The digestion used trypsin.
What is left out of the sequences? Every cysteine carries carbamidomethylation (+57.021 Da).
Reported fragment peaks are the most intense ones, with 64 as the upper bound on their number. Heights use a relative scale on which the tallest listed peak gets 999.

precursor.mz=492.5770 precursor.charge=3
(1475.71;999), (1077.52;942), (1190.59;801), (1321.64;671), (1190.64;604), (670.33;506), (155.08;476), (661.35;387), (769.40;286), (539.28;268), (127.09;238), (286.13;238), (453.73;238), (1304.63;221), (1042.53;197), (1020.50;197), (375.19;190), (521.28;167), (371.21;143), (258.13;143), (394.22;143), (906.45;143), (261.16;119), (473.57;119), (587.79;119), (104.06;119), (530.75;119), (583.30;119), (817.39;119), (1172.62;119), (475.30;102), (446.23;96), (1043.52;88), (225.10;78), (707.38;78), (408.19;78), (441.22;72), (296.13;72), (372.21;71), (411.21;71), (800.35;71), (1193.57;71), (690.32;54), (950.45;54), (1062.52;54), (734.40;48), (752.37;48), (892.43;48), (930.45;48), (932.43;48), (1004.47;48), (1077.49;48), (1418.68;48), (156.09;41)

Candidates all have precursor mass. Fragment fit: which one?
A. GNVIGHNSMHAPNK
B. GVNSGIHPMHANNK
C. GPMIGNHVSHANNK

Which one? C, GPMIGNHVSHANNK. The counts of b and y ions that match are 2 for A, 4 for B and 14 for C.

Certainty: very strong
Peak annotations: {"y3 +NNK": 375.19, "y4 +A": 446.23, "y5 +H": 583.30, "y6 +S": 670.33, "y7 +V": 769.40, "y8 +H": 906.45, "y8 2+": 453.73, "y9 +N": 1020.50, "y10 +G": 1077.52, "y11 +I": 1190.59, "y12 +M": 1321.64, "y12 3+": 441.22, "y13 +P": 1418.68, "y13 3+": 473.57, "b2 +GP": 155.08, "b3 +M": 286.13, "y7-NH3": 752.37, "y10-NH3 2+": 530.75, "y12-NH3": 1304.63, "a2": 127.09, "a3": 258.13, "prec": 1475.71, "internal SH": 225.10}